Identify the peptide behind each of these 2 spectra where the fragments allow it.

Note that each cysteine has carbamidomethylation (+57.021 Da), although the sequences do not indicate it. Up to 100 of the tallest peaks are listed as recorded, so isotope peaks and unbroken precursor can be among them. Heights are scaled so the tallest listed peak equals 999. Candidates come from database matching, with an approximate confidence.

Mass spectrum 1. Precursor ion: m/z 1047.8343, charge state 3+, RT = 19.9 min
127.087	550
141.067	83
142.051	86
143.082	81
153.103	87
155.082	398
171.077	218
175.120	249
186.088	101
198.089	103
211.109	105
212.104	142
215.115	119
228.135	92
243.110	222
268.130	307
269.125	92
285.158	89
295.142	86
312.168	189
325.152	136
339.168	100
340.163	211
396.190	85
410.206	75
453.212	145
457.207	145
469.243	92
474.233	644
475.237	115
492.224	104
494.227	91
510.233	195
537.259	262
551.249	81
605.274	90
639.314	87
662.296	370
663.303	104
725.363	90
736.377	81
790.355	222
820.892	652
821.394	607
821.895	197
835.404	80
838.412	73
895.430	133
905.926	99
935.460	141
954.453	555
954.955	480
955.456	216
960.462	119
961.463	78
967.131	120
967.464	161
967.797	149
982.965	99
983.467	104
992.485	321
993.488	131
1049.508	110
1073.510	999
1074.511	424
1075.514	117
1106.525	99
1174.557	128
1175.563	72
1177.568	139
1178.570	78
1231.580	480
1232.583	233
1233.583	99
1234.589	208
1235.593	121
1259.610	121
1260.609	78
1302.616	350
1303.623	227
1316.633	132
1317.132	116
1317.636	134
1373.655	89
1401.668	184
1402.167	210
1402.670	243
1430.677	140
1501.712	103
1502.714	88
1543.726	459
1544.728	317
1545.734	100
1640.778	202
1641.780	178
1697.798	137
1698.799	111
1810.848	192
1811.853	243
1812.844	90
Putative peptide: GGAGPP(ox)GPEGGKGAAGPP(ox)GPP(ox)GAAGTP(ox)GLQGMP(ox)GER
Est. probability: 75%
Other candidates: another sequence or form, probability 25%
Labelled peaks: 175.120 y1, 474.233 y4, 605.274 y5, 662.296 y6, 790.355 y7, 960.462 y9, 1073.510 y10, 537.259 y10++, 1174.557 y11, 1231.580 y12, 1302.616 y13, 1373.655 y14, 1430.677 y15, 1543.726 y16, 1640.778 y17, 820.892 y17++, 1697.798 y18, 1810.848 y19, 905.926 y19++, 954.453 y20++, 982.965 y21++, 1316.633 y29++, 1401.668 y31++, 186.088 b3, 243.110 b4, 340.163 b5, 453.212 b6, 510.233 b7, 1106.525 b14, 1177.568 b15, 1234.589 b16, 1501.712 b19, 457.207 y4-NH3, 492.224 b7-H2O, 215.115 a4, 312.168 a5, 127.087 internal-GP-CO, 143.082 internal-AA, 155.082 internal-GP, 171.077 internal-P(ox)G, 211.109 internal-PP(ox), 268.130 internal-GPP(ox), 325.152 internal-GPP(ox)G, 339.168 internal-AGPP(ox), 410.206 internal-PP(ox)GAA, 469.243 internal-PEGGK, 494.227 internal-PP(ox)GPE, 551.249 internal-PP(ox)GPEG, 475.237 y4 isotope, 663.303 y6 isotope, 821.394 y17++ isotope, 821.895 y17++ 2nd isotope, 954.955 y20++ isotope, 955.456 y20++ 2nd isotope, 961.463 y9 isotope, 983.467 y21++ isotope, 1074.511 y10 isotope, 1075.514 y10 2nd isotope, 1175.563 y11 isotope, 1178.570 b15 isotope, 1232.583 y12 isotope, 1233.583 y12 2nd isotope, 1235.593 b16 isotope, 1303.623 y13 isotope, 1317.132 y29++ isotope, 1317.636 y29++ 2nd isotope, 1402.167 y31++ isotope, 1402.670 y31++ 2nd isotope, 1502.714 b19 isotope, 1544.728 y16 isotope, 1545.734 y16 2nd isotope, 1641.780 y17 isotope, 1698.799 y18 isotope, 1811.853 y19 isotope, 1812.844 y19 2nd isotope

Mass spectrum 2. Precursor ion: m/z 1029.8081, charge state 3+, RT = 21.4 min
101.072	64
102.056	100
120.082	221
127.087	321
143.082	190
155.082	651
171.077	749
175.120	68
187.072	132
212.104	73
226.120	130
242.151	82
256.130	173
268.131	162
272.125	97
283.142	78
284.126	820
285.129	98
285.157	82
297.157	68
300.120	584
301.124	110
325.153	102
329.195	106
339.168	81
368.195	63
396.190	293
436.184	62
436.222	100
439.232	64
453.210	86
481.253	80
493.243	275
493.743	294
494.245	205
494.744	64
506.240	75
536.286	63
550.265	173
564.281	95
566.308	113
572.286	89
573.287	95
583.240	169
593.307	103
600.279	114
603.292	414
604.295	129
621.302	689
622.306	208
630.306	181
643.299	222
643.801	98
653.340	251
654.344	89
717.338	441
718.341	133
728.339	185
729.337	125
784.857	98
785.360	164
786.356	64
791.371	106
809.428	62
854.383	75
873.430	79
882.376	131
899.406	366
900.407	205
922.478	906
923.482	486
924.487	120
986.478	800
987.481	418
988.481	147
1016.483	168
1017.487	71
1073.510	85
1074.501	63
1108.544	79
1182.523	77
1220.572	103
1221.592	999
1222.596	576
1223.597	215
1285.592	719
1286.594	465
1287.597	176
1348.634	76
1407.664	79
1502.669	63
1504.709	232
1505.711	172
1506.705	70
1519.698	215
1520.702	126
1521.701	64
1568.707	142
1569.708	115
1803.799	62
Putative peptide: GPP(ox)GPAGAP(ox)GPQGFQGNPGEP(ox)GEP(ox)GVSGPM(ox)GPR
Est. probability: 70%
Other candidates: another sequence or form, probability 30%
Labelled peaks: 175.120 y1, 329.195 y3, 573.287 y5, 630.306 y6, 717.338 y7, 873.430 y9, 986.478 y10, 493.743 y10++, 1285.592 y13, 643.299 y13++, 1568.707 y16, 784.857 y16++, 155.082 b2, 268.131 b3, 325.153 b4, 493.243 b6, 550.265 b7, 621.302 b8, 791.371 b10, 1016.483 b12, 1073.510 b13, 1220.572 b14, 1348.634 b15, 1519.698 b17, 566.308 y6-CH4SO, 653.340 y7-CH4SO, 809.428 y9-CH4SO, 922.478 y10-CH4SO, 1108.544 y12-CH4SO, 1221.592 y13-CH4SO, 1407.664 y15-CH4SO, 1504.709 y16-CH4SO, 603.292 b8-H2O, 1502.669 b17-NH3, 127.087 a2, 297.157 a4, 593.307 a8, 988.481 a12, 143.082 internal-P(ox)G-CO, 171.077 internal-P(ox)G, 187.072 internal-GE, 212.104 internal-NP, 226.120 internal-PQ, 283.142 internal-GPQ, 284.126 internal-PGE, 300.120 internal-GEP(ox), 339.168 internal-P(ox)GPA, 396.190 internal-P(ox)GPQ, 436.222 internal-PP(ox)GPA, 453.210 internal-P(ox)GPQG, 583.240 internal-PGEP(ox)GE, 600.279 internal-P(ox)GPQGF, 101.072 imm Q, 102.056 imm E, 120.082 imm F, 285.129 internal-PGE isotope, 301.124 internal-GEP(ox) isotope, 494.245 y10++ isotope, 494.744 y10++ 2nd isotope, 604.295 b8-H2O isotope, 622.306 b8 isotope, 643.801 y13++ isotope, 654.344 y7-CH4SO isotope, 718.341 y7 isotope, 785.360 y16++ isotope, 923.482 y10-CH4SO isotope, 924.487 y10-CH4SO 2nd isotope, 987.481 y10 isotope, 1017.487 b12 isotope, 1074.501 b13 isotope, 1222.596 y13-CH4SO isotope, 1223.597 y13-CH4SO 2nd isotope, 1286.594 y13 isotope, 1287.597 y13 2nd isotope, 1505.711 y16-CH4SO isotope, 1506.705 y16-CH4SO 2nd isotope, 1520.702 b17 isotope, 1521.701 b17 2nd isotope, 1569.708 y16 isotope

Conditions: This sample is of Homo sapiens origin. enzyme=trypsin. Instrument for these spectra: Q Exactive.